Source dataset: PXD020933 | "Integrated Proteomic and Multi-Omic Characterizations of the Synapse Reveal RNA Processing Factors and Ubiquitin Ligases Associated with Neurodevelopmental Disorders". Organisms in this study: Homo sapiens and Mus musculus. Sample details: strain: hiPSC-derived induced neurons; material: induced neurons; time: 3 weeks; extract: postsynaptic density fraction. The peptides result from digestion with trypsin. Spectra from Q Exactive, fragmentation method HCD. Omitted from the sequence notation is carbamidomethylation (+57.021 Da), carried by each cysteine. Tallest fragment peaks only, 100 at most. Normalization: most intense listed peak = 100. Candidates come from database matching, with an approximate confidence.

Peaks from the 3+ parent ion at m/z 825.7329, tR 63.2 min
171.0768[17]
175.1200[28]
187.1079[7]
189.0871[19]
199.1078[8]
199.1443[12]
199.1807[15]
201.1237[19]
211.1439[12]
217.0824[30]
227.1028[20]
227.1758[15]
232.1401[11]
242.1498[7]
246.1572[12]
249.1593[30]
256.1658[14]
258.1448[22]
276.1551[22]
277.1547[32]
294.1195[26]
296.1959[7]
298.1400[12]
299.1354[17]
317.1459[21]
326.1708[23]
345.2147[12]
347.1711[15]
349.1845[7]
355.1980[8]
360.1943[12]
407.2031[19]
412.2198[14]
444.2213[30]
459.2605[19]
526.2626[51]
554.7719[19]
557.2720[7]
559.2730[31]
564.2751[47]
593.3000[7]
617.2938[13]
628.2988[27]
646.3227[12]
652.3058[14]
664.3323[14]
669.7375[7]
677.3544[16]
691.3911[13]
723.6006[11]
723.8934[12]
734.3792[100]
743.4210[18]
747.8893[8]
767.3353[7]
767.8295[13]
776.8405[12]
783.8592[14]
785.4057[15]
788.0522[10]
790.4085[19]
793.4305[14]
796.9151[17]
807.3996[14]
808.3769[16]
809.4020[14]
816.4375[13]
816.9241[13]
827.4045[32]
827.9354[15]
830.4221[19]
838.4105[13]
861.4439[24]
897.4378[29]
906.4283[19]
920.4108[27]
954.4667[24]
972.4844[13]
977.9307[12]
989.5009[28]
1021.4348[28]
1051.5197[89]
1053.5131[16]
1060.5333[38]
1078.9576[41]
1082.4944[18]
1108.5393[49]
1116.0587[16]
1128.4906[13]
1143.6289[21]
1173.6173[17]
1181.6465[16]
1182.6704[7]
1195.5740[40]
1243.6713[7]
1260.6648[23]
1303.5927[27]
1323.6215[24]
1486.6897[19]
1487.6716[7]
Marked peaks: 175.1200 is y1 +R, 349.1845 is y3 +SS, 564.2751 is y5 +SQ, 677.3544 is y6 +I, 734.3792 is y7 +G, 897.4378 is y8 +Y, 954.4667 is y9 +G, 1051.5197 is y10 +P, 526.2626 is y10^2, 1108.5393 is y11 +G, 554.7719 is y11^2, 1195.5740 is y12 +S, 1323.6215 is y14 +GA, 1486.6897 is y15 +Y, 906.4283 is y18^2 +PEV, 189.0871 is b2 +ST, 317.1459 is b4 +GA, 593.3000 is b6 +LY, 664.3323 is b7 +A, 989.5009 is b10 +PEV, 171.0768 is b2-H2O, 299.1354 is b4-H2O, 412.2198 is b5-H2O, 646.3227 is b7-H2O, 242.1498 is internal-GAL, 258.1448 is internal-GIS, 298.1400 is internal-APE, 326.1708 is internal-PEV, 617.2938 is internal-PEVYGA
First choice: STGALYAPEVYGASGPGYGISQSSR
Certainty: 99%
Mods: none; Monoisotopic mass: 2474.1714 Da; Mass error: +2.2 ppm; Explained intensity: 40%; Backbone bonds with an ion: 16 of 24; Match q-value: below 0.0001; Protein's organism: Homo sapiens; Residues whose order the peaks leave open: S1-T2, G3-A4, L5-Y6, P8-V10, G12-A13, S21-Q22